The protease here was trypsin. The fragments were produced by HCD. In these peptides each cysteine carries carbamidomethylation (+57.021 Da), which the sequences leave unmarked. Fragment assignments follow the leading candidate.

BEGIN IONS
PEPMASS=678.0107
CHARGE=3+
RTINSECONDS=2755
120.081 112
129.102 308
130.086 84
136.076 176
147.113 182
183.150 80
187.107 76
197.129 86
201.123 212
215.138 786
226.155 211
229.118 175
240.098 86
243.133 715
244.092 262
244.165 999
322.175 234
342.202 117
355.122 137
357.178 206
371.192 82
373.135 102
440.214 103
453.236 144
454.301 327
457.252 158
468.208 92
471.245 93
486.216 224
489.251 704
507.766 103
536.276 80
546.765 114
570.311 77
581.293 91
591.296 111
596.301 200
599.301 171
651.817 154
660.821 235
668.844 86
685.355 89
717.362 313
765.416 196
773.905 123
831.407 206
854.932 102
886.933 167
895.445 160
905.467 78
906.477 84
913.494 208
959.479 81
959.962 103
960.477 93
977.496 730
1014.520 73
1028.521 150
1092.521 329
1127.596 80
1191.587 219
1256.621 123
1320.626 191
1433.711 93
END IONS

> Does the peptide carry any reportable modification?
Yes, this peptide has oxidation on M15.

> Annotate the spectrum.
215.138 a2, 977.496 y8, 243.133 b2, 489.251 y8 2+, 1092.521 y9, 717.362 y12 2+, 129.102 y1-H2O, 244.092 internal QD, 660.821 y11 2+, 486.216 b4, 1191.587 y10, 201.123 internal DI-CO, 913.494 y8-CH4SO, 357.178 internal QDI, 596.301 y10 2+, 765.416 y6, 1320.626 y11, 147.113 y1, 229.118 internal DI, 599.301 b5, 895.445 y15 2+, 457.252 y8-CH4SO 2+, 651.817 y11-H2O 2+, 1028.521 y9-CH4SO, 355.122 internal EQD-H2O, 773.905 y13 2+, 342.202 internal DII, 546.765 y9 2+, 959.962 y16 2+, 373.135 internal EQD, 960.477 y8-NH3, 471.245 internal DIIE, 1433.711 y12, 468.208 b4-H2O, 581.293 b5-H2O, 130.086 y1-NH3, 371.192 b3, 959.479 y8-H2O, 536.276 y4, 1127.596 y10-CH4SO

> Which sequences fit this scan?
IEQDIIEVDPDTKEM[Oxidation]LK
Estimated probability: 99%

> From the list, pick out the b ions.
b2, b3, b4 and b5.